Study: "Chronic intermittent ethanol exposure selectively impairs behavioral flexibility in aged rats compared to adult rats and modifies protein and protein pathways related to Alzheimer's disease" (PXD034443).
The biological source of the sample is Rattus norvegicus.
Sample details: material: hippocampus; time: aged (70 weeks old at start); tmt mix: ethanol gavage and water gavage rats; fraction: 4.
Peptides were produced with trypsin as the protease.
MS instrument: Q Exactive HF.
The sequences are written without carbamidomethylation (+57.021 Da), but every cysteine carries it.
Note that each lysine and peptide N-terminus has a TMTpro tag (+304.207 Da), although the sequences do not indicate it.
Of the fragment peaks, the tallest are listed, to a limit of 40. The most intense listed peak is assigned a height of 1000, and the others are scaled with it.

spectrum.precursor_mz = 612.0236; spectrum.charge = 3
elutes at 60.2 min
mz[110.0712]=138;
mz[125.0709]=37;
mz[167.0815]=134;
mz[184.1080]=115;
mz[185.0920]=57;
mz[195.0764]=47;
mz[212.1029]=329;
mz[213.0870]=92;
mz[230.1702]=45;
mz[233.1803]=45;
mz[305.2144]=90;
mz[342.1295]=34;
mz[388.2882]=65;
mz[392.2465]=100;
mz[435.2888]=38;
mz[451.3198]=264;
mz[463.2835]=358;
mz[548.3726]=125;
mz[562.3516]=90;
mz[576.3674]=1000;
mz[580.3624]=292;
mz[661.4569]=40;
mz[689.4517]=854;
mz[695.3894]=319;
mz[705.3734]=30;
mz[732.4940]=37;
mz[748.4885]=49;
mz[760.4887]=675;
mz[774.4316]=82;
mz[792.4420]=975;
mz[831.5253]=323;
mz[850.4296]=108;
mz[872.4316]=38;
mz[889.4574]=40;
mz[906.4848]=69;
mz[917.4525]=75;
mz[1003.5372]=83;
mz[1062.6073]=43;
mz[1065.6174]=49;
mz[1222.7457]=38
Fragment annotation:
mz,ion
451.3198,y1+
580.3624,y2+
695.3894,y3+
792.4420,y4+
906.4848,y5+
1003.5372,y6+
392.2465,b1+
463.2835,b2+
576.3674,b3+
689.4517,b4+
760.4887,b5+
831.5253,b6+
562.3516,y2-H2O+
774.4316,y4-H2O+
889.4574,y5-NH3+
435.2888,a2+
548.3726,a3+
661.4569,a4+
732.4940,a5+
184.1080,PN-CO internal
185.0920,PD-CO internal
212.1029,PN internal
213.0870,PD internal
342.1295,PDE internal
305.2144,cleaved tag
Likeliest peptide: SAILAAPNPDEK
Certainty: 99%
Other candidates: none found
PTMs: only the fixed ones
Elemental formula: C69[13C]14H138N16[15N]4O25
Matched intensity: 87%
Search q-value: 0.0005
Source protein: Syntaxin-1B (Stx1b, P61265)
Residues: 58-69
Taxon: Rattus norvegicus
Precursor neutral mass: 1833.049 Da